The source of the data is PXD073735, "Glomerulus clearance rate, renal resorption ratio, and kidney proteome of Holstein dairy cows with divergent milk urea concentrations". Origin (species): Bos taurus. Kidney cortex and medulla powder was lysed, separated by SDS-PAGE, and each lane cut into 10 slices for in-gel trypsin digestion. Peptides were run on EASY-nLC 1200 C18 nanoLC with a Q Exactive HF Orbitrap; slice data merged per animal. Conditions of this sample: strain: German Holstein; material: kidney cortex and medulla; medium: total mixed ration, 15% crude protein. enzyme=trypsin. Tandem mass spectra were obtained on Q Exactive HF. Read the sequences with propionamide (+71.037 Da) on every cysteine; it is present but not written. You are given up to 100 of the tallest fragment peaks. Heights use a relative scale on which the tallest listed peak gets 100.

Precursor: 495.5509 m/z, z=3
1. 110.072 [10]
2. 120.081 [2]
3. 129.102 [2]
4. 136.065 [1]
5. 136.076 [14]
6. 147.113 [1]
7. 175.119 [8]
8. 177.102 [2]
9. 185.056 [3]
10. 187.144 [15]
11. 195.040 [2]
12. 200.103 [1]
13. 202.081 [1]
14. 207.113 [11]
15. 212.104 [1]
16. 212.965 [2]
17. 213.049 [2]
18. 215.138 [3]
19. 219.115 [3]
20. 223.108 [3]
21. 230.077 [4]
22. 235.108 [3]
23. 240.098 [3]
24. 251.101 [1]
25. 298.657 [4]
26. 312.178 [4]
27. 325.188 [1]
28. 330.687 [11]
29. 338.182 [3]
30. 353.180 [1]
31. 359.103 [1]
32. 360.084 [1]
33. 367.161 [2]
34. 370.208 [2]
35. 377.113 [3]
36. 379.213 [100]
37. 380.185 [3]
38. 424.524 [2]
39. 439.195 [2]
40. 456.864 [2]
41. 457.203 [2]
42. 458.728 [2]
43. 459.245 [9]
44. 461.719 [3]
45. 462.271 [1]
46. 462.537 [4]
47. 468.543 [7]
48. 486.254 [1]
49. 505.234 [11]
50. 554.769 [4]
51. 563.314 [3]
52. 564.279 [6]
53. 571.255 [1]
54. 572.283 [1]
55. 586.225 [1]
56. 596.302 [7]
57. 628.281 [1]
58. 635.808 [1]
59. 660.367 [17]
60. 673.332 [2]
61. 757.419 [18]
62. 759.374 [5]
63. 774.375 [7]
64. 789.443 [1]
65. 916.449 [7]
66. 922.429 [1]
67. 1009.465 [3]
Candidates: {"DNM[+15.9949]VSYYHFHR": "near certain"}
Modifications: oxidation on M3; Chemical formula: C66H89N19O19S; Monoisotopic mass: 1483.6303 Da; Intensity explained: 28%; Backbone bonds with an ion: 9 of 10; Neutral mass: 1483.631 Da; Residues the ladder does not order: D1-N2
Ions assigned: 110.072 [immonium H], 120.081 [immonium F], 136.076 [immonium Y], 175.119 [y1], 202.081 [a2], 213.049 [b2-NH3], 230.077 [b2], 298.657 [y4 2+], 312.178 [y2], 359.103 [b3-H2O], 360.084 [b3-NH3], 377.113 [b3], 380.185 [y5 2+], 459.245 [y3], 461.719 [y6 2+], 505.234 [y7 2+], 554.769 [y8 2+], 596.302 [y4], 628.281 [y9 2+], 759.374 [y5], 922.429 [y6], 1009.465 [y7]